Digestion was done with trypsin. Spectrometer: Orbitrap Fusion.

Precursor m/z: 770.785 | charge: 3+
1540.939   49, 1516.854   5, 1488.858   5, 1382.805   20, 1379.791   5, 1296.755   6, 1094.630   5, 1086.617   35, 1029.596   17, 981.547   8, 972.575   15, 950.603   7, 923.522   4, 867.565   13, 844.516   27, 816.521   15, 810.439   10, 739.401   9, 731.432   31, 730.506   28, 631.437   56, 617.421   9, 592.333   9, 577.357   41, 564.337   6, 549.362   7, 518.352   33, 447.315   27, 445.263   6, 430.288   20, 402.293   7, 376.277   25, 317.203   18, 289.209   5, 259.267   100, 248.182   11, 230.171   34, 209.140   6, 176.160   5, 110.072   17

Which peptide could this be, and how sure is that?
[TMT6plex]-SIFPGIQGGPLM[Oxidation]HVIAAK[TMT6plex]
Estimated confidence: high

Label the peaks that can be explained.
y1	376.277
y2	447.315
y3	518.352
y4	631.437
y5	730.506
y6	867.565
b1	317.203
b2	430.288
b3	577.357
b5	731.432
b6	844.516
b7	972.575
b8	1029.596
b9	1086.617
b11	1296.755
y7-CH4SO	950.603
b12-CH4SO	1379.791
b13-CH4SO	1516.854
b16-H2O^2	923.522
a1	289.209
a2	402.293
a3	549.362
a6	816.521
immonium H	110.072
cleaved tag	230.171

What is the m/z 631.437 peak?
Assignment for m/z 631.437: y4, i.e. the last 4 residues (IAAK), charge 1+.

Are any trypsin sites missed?
Count: 0.

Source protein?
Serine hydroxymethyltransferase (glyA, P39148), residues 249 to 266.